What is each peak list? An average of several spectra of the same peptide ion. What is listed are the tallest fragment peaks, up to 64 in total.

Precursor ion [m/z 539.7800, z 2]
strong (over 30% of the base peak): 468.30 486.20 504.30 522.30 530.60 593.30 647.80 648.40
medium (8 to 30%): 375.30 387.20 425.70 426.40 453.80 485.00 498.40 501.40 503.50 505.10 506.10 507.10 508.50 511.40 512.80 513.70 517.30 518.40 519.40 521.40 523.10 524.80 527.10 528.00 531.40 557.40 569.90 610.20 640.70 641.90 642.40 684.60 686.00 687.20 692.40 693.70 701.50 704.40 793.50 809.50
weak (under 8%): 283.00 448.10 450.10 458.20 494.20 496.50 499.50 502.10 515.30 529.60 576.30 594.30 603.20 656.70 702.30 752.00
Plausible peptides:
1. GDITVAFNNK - 99%
Modifications: none | Cleavages seen: 7 of 9 | Order not fixed by the main ion series: N8-K10
Matched peaks:
| m/z | ion |
|---|---|
| 375.30 | y3 |
| 522.30 | y4 |
| 593.30 | y5 |
| 692.40 | y6 |
| 793.50 | y7 |
| 453.80 | y8 2+ |
| 511.40 | y9 2+ |
| 387.20 | b4 |
| 486.20 | b5 |
| 557.40 | b6 |
| 704.40 | b7 |
| 504.30 | y4-H2O |
| 576.30 | y5-NH3 |
| 468.30 | b5-H2O |
| 530.60 | precursor-H2O 2+ |
| 505.10 | y4-H2O isotope |
| 594.30 | y5 isotope |

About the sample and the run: The specimen is from Schizosaccharomyces pombe. Fragmentation method: CID. Fragment masses are of low resolution, good to about 0.5 m/z.